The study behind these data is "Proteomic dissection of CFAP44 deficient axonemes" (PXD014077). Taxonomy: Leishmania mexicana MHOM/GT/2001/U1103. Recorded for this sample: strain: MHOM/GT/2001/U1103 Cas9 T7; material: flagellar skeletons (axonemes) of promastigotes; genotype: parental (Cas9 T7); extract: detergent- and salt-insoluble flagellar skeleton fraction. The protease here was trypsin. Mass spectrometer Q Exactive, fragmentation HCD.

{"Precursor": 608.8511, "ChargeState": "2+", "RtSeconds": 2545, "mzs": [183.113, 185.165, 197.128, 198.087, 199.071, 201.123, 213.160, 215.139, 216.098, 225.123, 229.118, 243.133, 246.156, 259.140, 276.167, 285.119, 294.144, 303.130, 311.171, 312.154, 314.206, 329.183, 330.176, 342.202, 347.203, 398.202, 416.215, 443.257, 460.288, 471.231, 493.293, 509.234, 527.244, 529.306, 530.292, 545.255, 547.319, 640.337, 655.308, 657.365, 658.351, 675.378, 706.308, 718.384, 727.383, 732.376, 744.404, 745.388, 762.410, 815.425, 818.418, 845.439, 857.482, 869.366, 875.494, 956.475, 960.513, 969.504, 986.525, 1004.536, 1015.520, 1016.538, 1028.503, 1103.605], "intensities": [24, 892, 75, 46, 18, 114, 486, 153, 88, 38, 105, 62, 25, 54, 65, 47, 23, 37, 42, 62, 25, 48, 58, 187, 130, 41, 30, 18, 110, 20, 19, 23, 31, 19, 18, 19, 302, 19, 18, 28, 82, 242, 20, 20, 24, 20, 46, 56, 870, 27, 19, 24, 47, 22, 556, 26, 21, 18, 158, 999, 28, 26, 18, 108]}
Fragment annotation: {"y2 +TR": 276.167, "y3 +A": 347.203, "y4 +L": 460.288, "y5 +S": 547.319, "y6 +Q": 675.378, "y7 +S": 762.410, "y8 +L": 875.494, "y9 +E": 1004.536, "y10 +V": 1103.605, "b2 +LV": 213.160, "b3 +E": 342.202, "y2-NH3": 259.140, "y3-NH3": 330.176, "y4-NH3": 443.257, "y5-H2O": 529.306, "y5-NH3": 530.292, "y6-H2O": 657.365, "y6-NH3": 658.351, "y7-H2O": 744.404, "y7-NH3": 745.388, "y8-H2O": 857.482, "y9-H2O": 986.525, "a2": 185.165, "a3": 314.206, "LS-H2O internal": 183.113, "SQ-H2O internal": 198.087, "LS internal": 201.123, "EL-CO internal": 215.139, "SQ internal": 216.098, "EL-H2O internal": 225.123, "VE internal": 229.118, "EL internal": 243.133, "SQS-H2O internal": 285.119, "SQS internal": 303.130, "LSQ-H2O internal": 311.171, "LSQ internal": 329.183, "LSQS internal": 416.215}
Hits:
#1 LVELSQSLATR (almost certain, 99%)
Chemical formula: C52H93N15O18 | Calculated monoisotopic mass: 1215.6823 Da | Share of listed intensity explained: 90% | Bonds covered: 9 of 10 | Source protein: Nucleoside diphosphate kinase (LMXM_34_3870, E9B6R5) | Protein positions: 126-136